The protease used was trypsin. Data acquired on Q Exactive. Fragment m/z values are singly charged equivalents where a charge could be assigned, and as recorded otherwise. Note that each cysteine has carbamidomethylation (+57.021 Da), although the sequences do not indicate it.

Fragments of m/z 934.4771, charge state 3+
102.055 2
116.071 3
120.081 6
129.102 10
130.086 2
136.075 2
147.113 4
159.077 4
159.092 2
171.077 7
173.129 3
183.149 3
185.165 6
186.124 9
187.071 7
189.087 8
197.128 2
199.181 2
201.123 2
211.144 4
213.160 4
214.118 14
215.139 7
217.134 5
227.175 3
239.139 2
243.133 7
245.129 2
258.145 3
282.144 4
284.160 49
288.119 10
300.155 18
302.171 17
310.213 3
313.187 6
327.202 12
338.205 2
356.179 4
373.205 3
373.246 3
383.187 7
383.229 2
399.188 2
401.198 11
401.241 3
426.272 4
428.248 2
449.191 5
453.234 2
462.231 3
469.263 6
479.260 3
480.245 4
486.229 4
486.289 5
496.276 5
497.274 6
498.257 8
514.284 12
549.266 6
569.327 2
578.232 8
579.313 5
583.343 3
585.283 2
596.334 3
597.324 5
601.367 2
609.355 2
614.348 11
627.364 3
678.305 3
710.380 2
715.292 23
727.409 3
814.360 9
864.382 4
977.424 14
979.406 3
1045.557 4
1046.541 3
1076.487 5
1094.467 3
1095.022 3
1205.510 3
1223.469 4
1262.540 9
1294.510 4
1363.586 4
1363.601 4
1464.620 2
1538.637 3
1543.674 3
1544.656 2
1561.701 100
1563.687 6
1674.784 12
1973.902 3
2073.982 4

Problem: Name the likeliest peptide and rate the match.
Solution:
  STLVNVLTGELLPTTGEVYVHENCR	near certain

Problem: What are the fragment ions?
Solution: 102.055 (immonium E), 136.075 (immonium Y), 159.077 (internal TG), 171.077 (b2-H2O), 183.149 (internal LP-CO), 185.165 (internal LV-CO), 186.124 (internal VN-CO), 187.071 (internal GE), 189.087 (b2), 197.128 (internal TL-H2O), 199.181 (internal LL-CO), 211.144 (internal LP), 213.160 (internal LV), 214.118 (internal VN), 215.139 (internal TL), 227.175 (internal LL), 243.133 (internal EL), 282.144 (internal GEL-H2O), 284.160 (b3-H2O), 288.119 (internal TGE), 300.155 (internal GEL), 302.171 (b3), 313.187 (internal VNV), 327.202 (internal LVN), 373.246 (a4), 383.229 (b4-H2O), 401.241 (b4), 426.272 (internal LVNV), 428.248 (internal TLVN), 449.191 (y3), 497.274 (b5-H2O), 498.257 (b5-NH3), 578.232 (y4), 585.283 (internal PTTGEV), 596.334 (b6-H2O), 597.324 (b6-NH3), 614.348 (b6), 715.292 (y5), 814.360 (y6), 977.424 (y7), 1076.487 (y8), 1262.540 (y10), 1363.601 (y11), 1543.674 (y13-H2O), 1544.656 (y13-NH3), 1561.701 (y13), 1674.784 (y14)